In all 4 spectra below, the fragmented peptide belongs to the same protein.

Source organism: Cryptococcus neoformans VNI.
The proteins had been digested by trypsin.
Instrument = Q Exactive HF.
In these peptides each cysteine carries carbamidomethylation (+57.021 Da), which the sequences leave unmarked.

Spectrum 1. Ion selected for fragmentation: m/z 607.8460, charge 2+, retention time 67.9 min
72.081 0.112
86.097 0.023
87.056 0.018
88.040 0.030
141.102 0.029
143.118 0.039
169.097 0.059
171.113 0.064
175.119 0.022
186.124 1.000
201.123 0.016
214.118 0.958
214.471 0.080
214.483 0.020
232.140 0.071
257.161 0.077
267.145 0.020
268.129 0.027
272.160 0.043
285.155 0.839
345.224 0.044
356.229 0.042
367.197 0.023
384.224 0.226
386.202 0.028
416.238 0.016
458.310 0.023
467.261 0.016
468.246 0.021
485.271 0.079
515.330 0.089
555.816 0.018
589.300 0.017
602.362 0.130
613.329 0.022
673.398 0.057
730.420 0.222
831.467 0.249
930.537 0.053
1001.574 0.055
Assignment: NVAVTGASGLLGR 0.99
Interpreted peaks: 186.124: a2 | 214.118: b2 | 285.155: b3 | 831.467: y9 | 384.224: b4 | 730.420: y8 | 602.362: y6 | 72.081: V immonium | 515.330: y5 | 485.271: b5 | 257.161: a3 | 232.140: y2 | 171.113: int(VA) | 673.398: y7 | 1001.574: y11 | 930.537: y10 | 345.224: y3 | 272.160: int(AVT) | 356.229: a4 | 143.118: int(VA-CO) | 268.129: b3-NH3 | 458.310: y4 | 367.197: b4-NH3 | 86.097: L/I immonium | 613.329: b7 | 175.119: y1 | 468.246: b5-NH3 | 267.145: b3-H2O | 87.056: a1 | 467.261: b5-H2O | 416.238: y9++ | 201.123: int(VT)

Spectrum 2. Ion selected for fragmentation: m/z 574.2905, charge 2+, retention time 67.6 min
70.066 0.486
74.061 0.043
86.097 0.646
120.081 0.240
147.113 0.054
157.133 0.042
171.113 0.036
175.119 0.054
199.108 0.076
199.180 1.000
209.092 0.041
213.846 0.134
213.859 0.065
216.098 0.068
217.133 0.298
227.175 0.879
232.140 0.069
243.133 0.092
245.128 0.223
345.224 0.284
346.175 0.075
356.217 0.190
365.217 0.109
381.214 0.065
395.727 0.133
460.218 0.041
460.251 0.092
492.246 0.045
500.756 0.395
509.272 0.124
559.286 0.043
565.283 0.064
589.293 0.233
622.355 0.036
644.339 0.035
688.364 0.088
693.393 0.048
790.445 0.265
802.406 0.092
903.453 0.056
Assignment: FPTNVEDIGR 0.99
Interpreted peaks: 86.097: L/I immonium | 70.066: P immonium | 500.756: y9++ | 217.133: a2 | 345.224: y3 | 120.081: F immonium | 589.293: y5 | 245.128: b2 | 802.406: y7 | 460.251: y4 | 688.364: y6 | 199.108: int(PT) | 346.175: b3 | 232.140: y2 | 216.098: int(TN) | 565.283: p-H2O++ | 903.453: y8 | 175.119: y1 | 492.246: y9-NH3++ | 559.286: b5 | 74.061: T immonium | 460.218: b4 | 171.113: int(IG)
Probably mixed in: LLEPAIQYAK (2+), giving 147.113: y1 | 227.175: b2 | 356.217: b3 | 381.214: y3 | 509.272: y4 | 622.355: y5 | 693.393: y6 | 790.445: y7

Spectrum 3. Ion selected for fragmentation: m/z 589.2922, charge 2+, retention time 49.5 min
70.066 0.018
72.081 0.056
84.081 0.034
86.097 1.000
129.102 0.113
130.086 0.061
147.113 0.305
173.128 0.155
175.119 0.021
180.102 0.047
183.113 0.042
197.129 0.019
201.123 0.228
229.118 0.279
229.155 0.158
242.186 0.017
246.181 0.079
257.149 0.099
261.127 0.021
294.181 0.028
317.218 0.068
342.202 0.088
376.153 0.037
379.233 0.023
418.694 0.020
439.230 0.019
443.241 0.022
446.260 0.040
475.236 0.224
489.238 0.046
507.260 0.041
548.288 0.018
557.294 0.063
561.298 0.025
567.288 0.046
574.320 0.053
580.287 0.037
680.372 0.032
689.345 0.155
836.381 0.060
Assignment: LDLM(ox)DQEAVK 0.99
Interpreted peaks: 86.097: L/I immonium | 147.113: y1 | 229.118: b2 | 201.123: a2 | 475.236: y8++ | 229.155: y2-NH3 | 689.345: y6 | 129.102: y1-H2O | 342.202: b3 | 246.181: y2 | 317.218: y3 | 557.294: y5-NH3 | 130.086: y1-NH3 | 836.381: y7 | 72.081: V immonium | 574.320: y5 | 489.238: b4 | 446.260: y4 | 580.287: p-H2O++ | 376.153: int(DLM(ox)) | 84.081: K-NH3 immonium | 261.127: int(LM(ox)) | 418.694: y7++

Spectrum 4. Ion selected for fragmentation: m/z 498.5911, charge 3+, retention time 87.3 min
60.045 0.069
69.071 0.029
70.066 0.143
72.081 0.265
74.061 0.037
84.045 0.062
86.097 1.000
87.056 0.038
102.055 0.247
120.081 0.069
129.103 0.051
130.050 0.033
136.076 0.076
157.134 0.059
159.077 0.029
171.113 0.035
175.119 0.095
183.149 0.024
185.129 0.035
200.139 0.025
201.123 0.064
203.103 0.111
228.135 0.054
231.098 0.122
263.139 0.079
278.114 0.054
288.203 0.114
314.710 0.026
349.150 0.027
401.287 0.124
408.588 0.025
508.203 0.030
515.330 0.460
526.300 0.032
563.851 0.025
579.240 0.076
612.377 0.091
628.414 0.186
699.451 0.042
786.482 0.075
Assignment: TEYNAESAINILR 0.99
Interpreted peaks: 86.097: L/I immonium | 515.330: y4 | 102.055: E immonium | 628.414: y5 | 401.287: y3 | 231.098: b2 | 288.203: y2 | 203.103: a2 | 175.119: y1 | 579.240: b5 | 136.076: Y immonium | 786.482: y7 | 60.045: S immonium | 84.045: E-H2O immonium | 157.134: int(AI-CO) | 278.114: int(YN) | 228.135: int(IN) | 699.451: y6 | 87.056: N immonium | 74.061: a1 | 185.129: int(AI) | 508.203: b4 | 159.077: int(SA) | 349.150: int(YNA) | 314.710: y5++ | 200.139: int(IN-CO)

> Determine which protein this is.
dTDP-4-dehydrorhamnose reductase (CNAG_03725, J9VII7).

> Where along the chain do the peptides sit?
NVAVTGASGLLGR (5-17), LDLMDQEAVK (47-56), TEYNAESAINILR (169-181), FPTNVEDIGR (201-210).

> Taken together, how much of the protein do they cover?
46 of the 303 residues, or 15%.